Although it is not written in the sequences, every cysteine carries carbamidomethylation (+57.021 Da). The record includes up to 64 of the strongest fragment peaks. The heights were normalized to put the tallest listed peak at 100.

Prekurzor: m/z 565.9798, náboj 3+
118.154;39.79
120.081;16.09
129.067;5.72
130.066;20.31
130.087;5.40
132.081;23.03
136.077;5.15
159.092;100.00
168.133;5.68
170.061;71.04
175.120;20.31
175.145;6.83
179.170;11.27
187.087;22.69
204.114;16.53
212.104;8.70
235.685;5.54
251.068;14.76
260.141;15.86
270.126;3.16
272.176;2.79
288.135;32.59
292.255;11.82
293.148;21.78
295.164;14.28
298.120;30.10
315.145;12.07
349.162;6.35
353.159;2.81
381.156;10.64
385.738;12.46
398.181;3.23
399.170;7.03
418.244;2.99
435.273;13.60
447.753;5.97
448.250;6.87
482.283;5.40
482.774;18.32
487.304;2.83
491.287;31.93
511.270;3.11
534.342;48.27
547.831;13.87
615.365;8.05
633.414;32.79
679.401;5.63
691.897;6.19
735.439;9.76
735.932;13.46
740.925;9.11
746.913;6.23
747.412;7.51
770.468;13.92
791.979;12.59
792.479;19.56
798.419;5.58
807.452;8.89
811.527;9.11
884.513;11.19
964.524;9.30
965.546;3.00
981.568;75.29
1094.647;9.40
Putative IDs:
* WQTWLPNHVVFLR, 99%
Modifications: none; Monoisotopic mass: 1694.9045 Da; Error: +7.7 ppm; Explained intensity: 55%; From protein: Nuclear pore complex protein Nup88 (NUP88, Q99567); Residues: 14-26; Protein's organism: Homo sapiens; Neutral mass: 1694.918 Da; Order not fixed by the main ion series: W1-Q2, T3-W4, F11-L12
Explained peaks: 120.081: imm F, 159.092: imm W, 175.120: y1, 212.104: int. PN, 260.141: int. TW-CO, 270.126: int. TW-H2O, 288.135: int. TW, 298.120: b2-NH3, 315.145: b2, 349.162: int. PNH, 385.738: y6^2, 398.181: b3-H2O, 399.170: b3-NH3, 418.244: y3-NH3, 435.273: y3, 482.774: y8-NH3^2, 491.287: y8^2, 511.270: int. WLPN, 534.342: y4, 547.831: y9^2, 633.414: y5, 746.913: y12-NH3^2, 747.412: y12-NH3^2+i, 770.468: y6, 884.513: y7, 981.568: y8, 1094.647: y9

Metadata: Organism: Homo sapiens. The data were collected using HCD fragmentation.